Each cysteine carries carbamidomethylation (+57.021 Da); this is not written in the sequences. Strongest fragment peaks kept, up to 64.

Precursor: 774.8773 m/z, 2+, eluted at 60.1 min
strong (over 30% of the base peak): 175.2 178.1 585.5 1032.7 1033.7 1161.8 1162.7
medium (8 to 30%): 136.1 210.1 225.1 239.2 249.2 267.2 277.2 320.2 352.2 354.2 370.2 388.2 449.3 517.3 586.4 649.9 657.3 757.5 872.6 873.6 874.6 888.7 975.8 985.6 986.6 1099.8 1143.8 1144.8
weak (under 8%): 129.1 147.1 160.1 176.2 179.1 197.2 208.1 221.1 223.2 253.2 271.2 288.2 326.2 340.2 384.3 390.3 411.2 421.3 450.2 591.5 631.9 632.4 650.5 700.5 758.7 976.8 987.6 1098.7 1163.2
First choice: YSHEGSMGDIALLR 0.99
Mods: none
Calculated monoisotopic mass: 1547.7402 Da
Mass error: -0.1 ppm
Bonds covered: 10 of 13
Precursor neutral mass: 1547.740 Da
Residues the ladder does not order: Y1-S2, I10-L12
Peak labels: y11 1161.8 | y10 1032.7 | y5 585.5 | y11 M+1 1162.7 | y10 M+1 1033.7 | y1 175.2 | b3 388.2 | y7 757.5 | y8 888.7 | b3-H2O 370.2 | y9 975.8 | y11-H2O 1143.8 | y12 2+ 649.9 | y11-H2O M+1 1144.8 | y5 M+1 586.4 | b4 517.3 | a2 223.2 | y7 M+1 758.7 | y6 700.5 | y2-NH3 271.2 | y9 M+1 976.8 | y2 288.2

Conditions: Enzyme: trypsin. For these spectra the fragmentation method was HCD. Fragment m/z values are accurate only to about 0.5.